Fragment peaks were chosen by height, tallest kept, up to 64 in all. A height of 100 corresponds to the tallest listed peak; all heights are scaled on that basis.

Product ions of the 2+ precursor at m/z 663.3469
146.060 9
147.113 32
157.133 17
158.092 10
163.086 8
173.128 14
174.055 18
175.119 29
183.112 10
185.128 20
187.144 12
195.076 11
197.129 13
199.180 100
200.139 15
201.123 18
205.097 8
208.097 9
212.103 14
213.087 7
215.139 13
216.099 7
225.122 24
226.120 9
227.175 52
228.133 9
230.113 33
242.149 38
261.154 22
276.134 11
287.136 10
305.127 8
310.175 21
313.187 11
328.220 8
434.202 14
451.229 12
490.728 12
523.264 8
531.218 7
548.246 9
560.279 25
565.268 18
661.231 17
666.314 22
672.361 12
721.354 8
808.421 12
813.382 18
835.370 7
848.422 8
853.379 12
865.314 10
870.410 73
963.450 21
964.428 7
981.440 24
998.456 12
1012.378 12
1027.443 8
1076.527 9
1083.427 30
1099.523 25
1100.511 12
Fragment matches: 147.113 y1, 187.144 LT-CO internal, 197.129 LT-H2O internal, 199.180 a2, 205.097 GF internal, 212.103 TQ-H2O internal, 215.139 LT internal, 216.099 TN internal, 227.175 b2, 230.113 TQ internal, 261.154 y2, 287.136 TQG internal, 328.220 b3, 434.202 y3-NH3, 451.229 y3, 490.728 y8-H2O++, 548.246 y4-NH3, 565.268 y4, 666.314 y5, 813.382 y6, 853.379 y7-NH3, 870.410 y7, 981.440 y8-NH3, 998.456 y8, 1099.523 y9
Best hit: LLTQGFTNW[+3.9949]NK
How sure: 90%
Mods: oxidation to kynurenine on W9 | Molecular formula: C60H92N16O18 | Monoisotopic mass: 1324.6776 Da | Explained intensity: 52% | Protein match: SWI/SNF-related matrix-associated actin-dependent regulator of chromatin subfamily A member 5 (SMARCA5, O60264) | Precursor neutral mass: 1324.679 Da | Order not fixed by the main ion series: none

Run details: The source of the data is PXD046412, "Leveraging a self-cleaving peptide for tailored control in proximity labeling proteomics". This one is from Homo sapiens. Conditions of this sample: material: cells; extract: streptavidin pull-down of biotinylated proteins. Proteolytic enzyme: trypsin. The spectra were recorded on Q Exactive HF. Multiply charged fragments may be listed at their singly charged m/z, since the data were charge-deconvoluted.